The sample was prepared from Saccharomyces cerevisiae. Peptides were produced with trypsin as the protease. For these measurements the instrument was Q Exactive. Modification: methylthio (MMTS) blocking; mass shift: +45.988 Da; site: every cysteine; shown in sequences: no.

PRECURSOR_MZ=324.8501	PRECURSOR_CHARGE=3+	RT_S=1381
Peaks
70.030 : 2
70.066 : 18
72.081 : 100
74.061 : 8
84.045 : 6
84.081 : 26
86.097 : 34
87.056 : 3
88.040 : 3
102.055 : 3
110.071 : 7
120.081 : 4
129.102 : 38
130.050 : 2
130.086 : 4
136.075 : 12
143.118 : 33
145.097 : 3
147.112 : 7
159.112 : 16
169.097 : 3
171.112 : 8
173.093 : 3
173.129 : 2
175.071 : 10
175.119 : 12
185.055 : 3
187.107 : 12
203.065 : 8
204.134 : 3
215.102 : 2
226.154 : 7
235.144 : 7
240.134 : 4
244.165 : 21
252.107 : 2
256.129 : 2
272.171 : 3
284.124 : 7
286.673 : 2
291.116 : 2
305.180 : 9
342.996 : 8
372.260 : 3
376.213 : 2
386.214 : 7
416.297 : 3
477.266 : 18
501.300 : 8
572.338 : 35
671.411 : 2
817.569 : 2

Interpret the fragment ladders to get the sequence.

The precursor appears at m/z 324.8501 with charge 3+; its neutral mass is 971.528 Da.

Stepping through the y ions from the C-terminus, beginning from water plus a proton (19.018):
y1 147.112: +128.094 = K
y2 244.165: +97.053 = P
y3 372.260: +128.095 = K
y4 501.300: +129.040 = E
y5 572.338: +71.038 = A
y6 671.411: +99.073 = V
MH+ minus the last y ion: 301.12 = a gap that fits D + W (order open)

The steps fix <301.12>VAEKPK, where a mass stands for residues that they leave open.

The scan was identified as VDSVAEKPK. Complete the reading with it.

301.12: VDS, 301.127 by calculation
The whole peptide comes to 971.529 Da, against 971.528 measured.

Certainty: 99%
What each peak is: 72.081 is immonium V; 129.102 is y1-H2O; 572.338 is y5; 143.118 is internal-VA-CO; 84.081 is immonium K-NH3; 244.165 is y2; 70.066 is immonium P; 187.107 is a2; 175.071 is internal-DS-CO; 74.061 is y1++; 203.065 is internal-DS; 501.300 is y4; 171.112 is internal-VA; 147.112 is y1; 284.124 is b3-H2O; 226.154 is y2-H2O; 84.045 is immonium E-H2O; 130.086 is y1-NH3; 102.055 is immonium E; 372.260 is y3; 88.040 is immonium D; 185.055 is internal-DS-H2O; 671.411 is y6; 286.673 is y5++; 215.102 is b2